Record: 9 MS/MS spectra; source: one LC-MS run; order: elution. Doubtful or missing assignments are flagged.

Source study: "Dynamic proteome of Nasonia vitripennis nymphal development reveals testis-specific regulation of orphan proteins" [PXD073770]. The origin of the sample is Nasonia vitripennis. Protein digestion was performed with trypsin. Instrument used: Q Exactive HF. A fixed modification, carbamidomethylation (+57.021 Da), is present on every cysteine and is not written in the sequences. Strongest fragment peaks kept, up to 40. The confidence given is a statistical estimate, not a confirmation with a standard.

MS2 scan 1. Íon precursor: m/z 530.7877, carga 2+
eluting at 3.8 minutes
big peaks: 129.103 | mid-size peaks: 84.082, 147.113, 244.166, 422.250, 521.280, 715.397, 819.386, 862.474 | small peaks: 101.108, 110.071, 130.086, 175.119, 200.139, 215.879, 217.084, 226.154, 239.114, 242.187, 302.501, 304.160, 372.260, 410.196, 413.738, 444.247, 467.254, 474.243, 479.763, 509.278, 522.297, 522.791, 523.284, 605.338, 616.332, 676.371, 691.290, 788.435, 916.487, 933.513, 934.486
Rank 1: TDKVEDKPK at M+1 [99%]
Order taken from the database: E5-D6
Marked peaks: 84.08 imm(K-NH3), 101.11 imm(K), 129.10 y1-H2O, 130.09 y1-NH3, 147.11 y1, 217.08 b2, 226.15 y2-H2O, 244.17 y2, 372.26 y3, 413.74 y7-NH3++, 422.25 y7++, 444.25 b4, 479.76 y8++, 521.28 p-H2O++, 616.33 y5, 715.40 y6

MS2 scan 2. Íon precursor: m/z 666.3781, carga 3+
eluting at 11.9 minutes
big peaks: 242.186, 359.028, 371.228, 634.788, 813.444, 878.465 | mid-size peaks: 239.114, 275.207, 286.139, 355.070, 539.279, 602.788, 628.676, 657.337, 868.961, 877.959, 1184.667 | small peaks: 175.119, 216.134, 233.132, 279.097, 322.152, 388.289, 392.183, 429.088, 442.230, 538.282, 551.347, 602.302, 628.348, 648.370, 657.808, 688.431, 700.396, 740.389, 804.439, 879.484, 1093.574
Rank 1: IKEPESKPNGIDKPTSKK at M+1 [90%]
Order taken from the database: P4-E5, S6-K7, P8-D12, K13-S16
Marked peaks: 216.13 internal SK, 242.19 b2, 275.21 y2, 286.14 internal GID, 371.23 b3, 442.23 internal PESK, 539.28 internal PESKP, 628.35 y17+++, 628.68 y17+++ 13C, 648.37 y12-NH3++, 688.43 y6, 700.40 y13++, 804.44 y15-H2O++, 813.44 y15++, 868.96 y16-H2O++, 877.96 y16++, 878.47 y16++ 13C, 1184.67 y11

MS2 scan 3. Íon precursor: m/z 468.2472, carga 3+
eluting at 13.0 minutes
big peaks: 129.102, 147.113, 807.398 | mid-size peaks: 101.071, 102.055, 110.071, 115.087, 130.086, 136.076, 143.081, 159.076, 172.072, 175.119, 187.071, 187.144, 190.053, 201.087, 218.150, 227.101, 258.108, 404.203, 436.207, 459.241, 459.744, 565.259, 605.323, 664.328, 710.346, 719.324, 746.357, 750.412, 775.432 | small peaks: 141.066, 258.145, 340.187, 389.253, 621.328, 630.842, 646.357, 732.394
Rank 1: AAEQVQAVSNKEK at M+1 [55%]; alternatively AAEQ[+0.9840]VQAVSNKEK [10%]; alternatively AAEQVQ[+0.9840]AVSNKEK [5%]
A deamidated peptide is hard to tell from a heavier isotope of the unmodified one.
Marked peaks, assuming the first: 101.07 imm(Q), 102.06 imm(E), 115.09 a2, 129.10 y1-H2O, 130.09 y1-NH3, 143.08 b2, 147.11 y1, 258.15 y2-H2O, 605.32 y5, 621.33 y11-H2O++, 775.43 y7

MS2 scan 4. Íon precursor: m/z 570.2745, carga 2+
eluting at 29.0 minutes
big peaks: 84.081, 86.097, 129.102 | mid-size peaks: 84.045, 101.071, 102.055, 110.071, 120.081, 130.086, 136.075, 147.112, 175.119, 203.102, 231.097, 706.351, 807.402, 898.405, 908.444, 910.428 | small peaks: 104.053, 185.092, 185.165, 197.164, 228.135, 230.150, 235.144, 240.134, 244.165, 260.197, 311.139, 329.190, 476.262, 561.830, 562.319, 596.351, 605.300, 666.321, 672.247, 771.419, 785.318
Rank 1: TETTTEFGPR at M+1 [99%]
Order taken from the database: T1-E2, G8-P9
Marked peaks: 84.05 imm(E-H2O), 102.06 imm(E), 120.08 imm(F), 175.12 y1, 203.10 a2, 231.10 b2, 329.19 y3, 476.26 y4, 605.30 y5, 706.35 y6, 807.40 y7, 908.44 y8

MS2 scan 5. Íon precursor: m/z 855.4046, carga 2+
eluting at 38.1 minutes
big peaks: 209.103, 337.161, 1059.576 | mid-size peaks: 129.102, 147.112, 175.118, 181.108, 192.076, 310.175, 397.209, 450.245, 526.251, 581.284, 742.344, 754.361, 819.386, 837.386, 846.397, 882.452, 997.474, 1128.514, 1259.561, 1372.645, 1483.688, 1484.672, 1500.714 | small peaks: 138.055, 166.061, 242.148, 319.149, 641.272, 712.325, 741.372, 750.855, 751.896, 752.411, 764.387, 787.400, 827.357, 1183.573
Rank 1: AHQLMMDKLDESYK at M+1 [99%]
Order taken from the database: none
Marked peaks: 129.10 y1-H2O, 147.11 y1, 181.11 a2, 209.10 b2, 242.15 internal QL, 310.18 y2, 319.15 b3-H2O, 337.16 b3, 397.21 y3, 450.25 b4, 526.25 y4, 581.28 b5, 641.27 y5, 712.33 b6, 742.34 y12-NH3++, 750.86 y12++, 754.36 y6, 819.39 y13++, 827.36 b7, 846.40 p-NH3++, 882.45 y7, 997.47 y8, 1128.51 y9, 1259.56 y10, 1372.65 y11, 1483.69 y12-NH3, 1500.71 y12

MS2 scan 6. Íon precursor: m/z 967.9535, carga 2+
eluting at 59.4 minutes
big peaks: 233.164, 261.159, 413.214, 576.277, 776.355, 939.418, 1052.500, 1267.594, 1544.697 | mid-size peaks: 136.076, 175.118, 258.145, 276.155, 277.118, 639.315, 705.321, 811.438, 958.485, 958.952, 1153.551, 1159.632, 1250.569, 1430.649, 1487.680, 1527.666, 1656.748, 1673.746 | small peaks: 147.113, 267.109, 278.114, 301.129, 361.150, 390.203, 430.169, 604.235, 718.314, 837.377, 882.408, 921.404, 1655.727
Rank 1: LFEGGYNTLYAEYHEK at M+1 [99%]
Order taken from the database: L1-F2
Marked peaks: 136.08 imm(Y), 147.11 y1, 233.16 a2, 258.15 y2-H2O, 261.16 b2, 267.11 internal HE, 276.16 y2, 277.12 internal FE, 278.11 internal YN, 301.13 internal YH, 390.20 b3, 413.21 y3, 430.17 internal EYH, 576.28 y4, 705.32 y5, 776.36 y6, 837.38 y14++, 921.40 y7-H2O, 939.42 y7, 1052.50 y8, 1153.55 y9, 1250.57 y10-NH3, 1267.59 y10, 1430.65 y11, 1487.68 y12, 1527.67 y13-NH3, 1544.70 y13, 1655.73 y14-H2O, 1673.75 y14

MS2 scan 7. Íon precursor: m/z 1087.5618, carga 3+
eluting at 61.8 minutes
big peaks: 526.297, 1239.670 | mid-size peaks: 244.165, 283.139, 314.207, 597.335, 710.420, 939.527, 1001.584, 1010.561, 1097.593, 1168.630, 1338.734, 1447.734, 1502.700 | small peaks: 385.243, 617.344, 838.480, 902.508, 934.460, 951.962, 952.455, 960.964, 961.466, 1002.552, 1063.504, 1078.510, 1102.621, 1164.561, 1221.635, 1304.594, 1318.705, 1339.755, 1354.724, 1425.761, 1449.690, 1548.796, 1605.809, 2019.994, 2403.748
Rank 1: SLLAPPHSVVTSEETGNNSVAASATQLAPGQPK at M+2 [98%]
Order taken from the database: S1-L3, P5-V9, S12-E13, P29-Q31, P32-K33
Marked peaks: 244.17 y2, 283.14 internal PGQ, 314.21 b3, 385.24 b4, 526.30 y5, 597.34 y6, 617.34 internal PPHSVV, 710.42 y7, 838.48 y8, 902.51 b9, 939.53 y9, 951.96 b19-H2O++, 952.46 b19-NH3++, 960.96 b19++, 961.47 b19++ 13C, 1001.58 b10, 1010.56 y10, 1097.59 y11, 1102.62 b11, 1168.63 y12, 1239.67 y13, 1318.71 b13, 1338.73 y14, 1425.76 y15, 1447.73 b14, 1548.80 b15, 1605.81 b16, 2019.99 b20

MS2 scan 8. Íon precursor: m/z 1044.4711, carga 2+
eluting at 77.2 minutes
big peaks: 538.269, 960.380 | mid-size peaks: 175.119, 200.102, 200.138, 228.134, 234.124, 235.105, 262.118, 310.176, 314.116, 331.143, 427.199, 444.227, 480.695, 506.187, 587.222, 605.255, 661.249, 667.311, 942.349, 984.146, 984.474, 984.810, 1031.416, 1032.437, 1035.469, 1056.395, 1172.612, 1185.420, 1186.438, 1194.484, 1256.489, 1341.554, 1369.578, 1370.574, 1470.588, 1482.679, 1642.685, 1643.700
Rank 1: QAMLCILAENCDEPMYK at M+2 [99%]
Order taken from the database: Q1-A2, C5-I6, A8-D12, P14-M15, Y16-K17
Marked peaks: 200.10 b2, 310.18 y2, 314.12 b3-NH3, 331.14 b3, 427.20 b4-NH3, 444.23 b4, 538.27 y4, 667.31 y5, 1256.49 y10, 1369.58 y11, 1370.57 y11 13C, 1642.69 y13, 1643.70 y13 13C

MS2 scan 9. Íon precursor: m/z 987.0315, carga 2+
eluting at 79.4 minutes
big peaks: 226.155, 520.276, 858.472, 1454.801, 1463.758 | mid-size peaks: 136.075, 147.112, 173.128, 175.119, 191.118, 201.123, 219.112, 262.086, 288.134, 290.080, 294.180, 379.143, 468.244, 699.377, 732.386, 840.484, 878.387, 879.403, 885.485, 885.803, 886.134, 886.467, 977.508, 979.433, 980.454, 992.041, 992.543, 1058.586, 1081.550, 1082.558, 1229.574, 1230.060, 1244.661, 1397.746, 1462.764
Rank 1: EYPKPIWTVPLQPEFK at M+1 [99%]
Order taken from the database: E1-Y2, P3-K4, P5-I6, T8-V9, P10-Q12, P13-E14
Marked peaks: 136.08 imm(Y), 147.11 y1, 294.18 y2, 468.24 internal LQPE, 520.28 y4, 840.48 y14++, 858.47 y7, 1058.59 y9, 1244.66 y10, 1454.80 y12